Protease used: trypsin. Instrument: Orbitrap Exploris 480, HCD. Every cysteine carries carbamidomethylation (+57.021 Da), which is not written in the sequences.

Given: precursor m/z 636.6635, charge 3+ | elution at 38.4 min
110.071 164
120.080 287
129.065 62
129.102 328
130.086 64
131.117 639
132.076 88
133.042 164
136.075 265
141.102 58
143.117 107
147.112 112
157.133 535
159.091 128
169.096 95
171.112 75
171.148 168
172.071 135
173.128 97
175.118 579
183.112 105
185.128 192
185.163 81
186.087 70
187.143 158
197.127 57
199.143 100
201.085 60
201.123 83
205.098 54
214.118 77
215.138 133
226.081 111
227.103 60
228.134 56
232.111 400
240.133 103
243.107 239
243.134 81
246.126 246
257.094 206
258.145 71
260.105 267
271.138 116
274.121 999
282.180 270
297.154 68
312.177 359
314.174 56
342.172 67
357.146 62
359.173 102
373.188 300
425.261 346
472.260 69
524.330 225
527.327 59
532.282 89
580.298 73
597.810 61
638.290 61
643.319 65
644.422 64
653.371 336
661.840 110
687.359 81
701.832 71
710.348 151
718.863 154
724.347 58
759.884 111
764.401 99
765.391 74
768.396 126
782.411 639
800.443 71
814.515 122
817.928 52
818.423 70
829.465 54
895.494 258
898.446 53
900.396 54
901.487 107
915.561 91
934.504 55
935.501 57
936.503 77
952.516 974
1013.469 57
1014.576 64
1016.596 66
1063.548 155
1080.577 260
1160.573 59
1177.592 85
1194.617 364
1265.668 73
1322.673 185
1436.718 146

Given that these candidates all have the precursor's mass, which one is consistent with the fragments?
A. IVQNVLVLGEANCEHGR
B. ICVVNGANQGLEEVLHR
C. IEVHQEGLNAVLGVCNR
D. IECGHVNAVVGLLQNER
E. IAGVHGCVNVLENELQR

Answer: B
Match counts for b and y ions: 1 for A, 21 for B, 3 for C, 3 for D and 4 for E.

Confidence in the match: almost certain, 99%
Marked peaks:
mz,ion
110.071,immonium H
129.065,internal GA
133.042,immonium C(cam)
143.117,internal GL-CO
171.112,internal GL
171.148,internal VV-CO
172.071,internal NG
175.118,y1
186.087,internal AN
199.143,internal VV
214.118,internal VN
215.138,internal LE-CO
232.111,internal CV-CO
243.107,internal NQ
243.134,internal LE
246.126,a2
260.105,internal CV
271.138,internal VNG
274.121,b2
312.177,y2
359.173,internal CVV
373.188,b3
425.261,y3
472.260,b4
524.330,y4
532.282,y9-NH3++
597.810,y10++
643.319,b6
653.371,y5
661.840,y12++
710.348,y13-NH3++
718.863,y13++
759.884,y14-NH3++
764.401,y6-H2O
765.391,y6-NH3
768.396,y14++
782.411,y6
817.928,y15++
818.423,y15++ isotope
895.494,y7
934.504,y8-H2O
935.501,y8-H2O isotope
952.516,y8
1063.548,y9-NH3
1080.577,y9
1177.592,y10-NH3
1194.617,y10
1322.673,y12
1436.718,y13
Probably mixed in: ASVLTLCPLAAR/2 at m/z 636.36, with b3 258.145, y5 527.327, y6 687.359, y7 800.443, y8 901.487, y9 1014.576